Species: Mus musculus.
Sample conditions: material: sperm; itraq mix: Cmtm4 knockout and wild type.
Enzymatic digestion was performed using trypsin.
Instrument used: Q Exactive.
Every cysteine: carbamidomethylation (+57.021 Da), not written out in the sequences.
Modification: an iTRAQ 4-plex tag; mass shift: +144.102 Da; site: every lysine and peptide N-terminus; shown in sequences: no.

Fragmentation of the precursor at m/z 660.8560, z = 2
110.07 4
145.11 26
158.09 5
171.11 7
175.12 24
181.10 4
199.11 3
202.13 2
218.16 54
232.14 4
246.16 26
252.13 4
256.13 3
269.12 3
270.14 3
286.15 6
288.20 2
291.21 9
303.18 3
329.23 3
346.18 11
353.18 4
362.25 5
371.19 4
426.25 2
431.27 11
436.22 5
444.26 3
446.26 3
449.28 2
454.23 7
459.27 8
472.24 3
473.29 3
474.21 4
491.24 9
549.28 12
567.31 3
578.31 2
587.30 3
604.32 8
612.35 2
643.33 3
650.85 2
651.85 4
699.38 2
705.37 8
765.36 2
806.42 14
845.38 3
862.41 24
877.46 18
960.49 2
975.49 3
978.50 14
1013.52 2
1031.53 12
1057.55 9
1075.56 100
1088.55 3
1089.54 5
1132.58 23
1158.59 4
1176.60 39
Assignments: 175.12 y1 +R, 303.18 y2 +Q, 491.24 y4 +GM, 604.32 y5 +I, 705.37 y6 +T, 806.42 y7 +T, 877.46 y8 +A, 978.50 y9 +T, 1075.56 y10 +P, 246.16 b1 +T, 444.26 b3 +PT, 158.09 y1-NH3, 286.15 y2-NH3, 474.21 y4-NH3, 587.30 y5-NH3, 960.49 y9-H2O, 1057.55 y10-H2O, 426.25 b3-H2O, 699.38 b6-H2O, 218.16 a1, 651.85 precursor-H2O++, 171.11 internal IG, 181.10 internal PT-H2O, 199.11 internal PT, 252.13 internal PTA-H2O, 270.14 internal PTA, 371.19 internal PTAT, 472.24 internal PTATT, 145.11 whole tag
Proposed sequence: TPTATTIGMQR (99%)
PTMs: only the fixed ones; Elemental formula: C52[13C]3H97N16[15N]O18S; Precursor error: -1.1 ppm; Intensity explained: 62%; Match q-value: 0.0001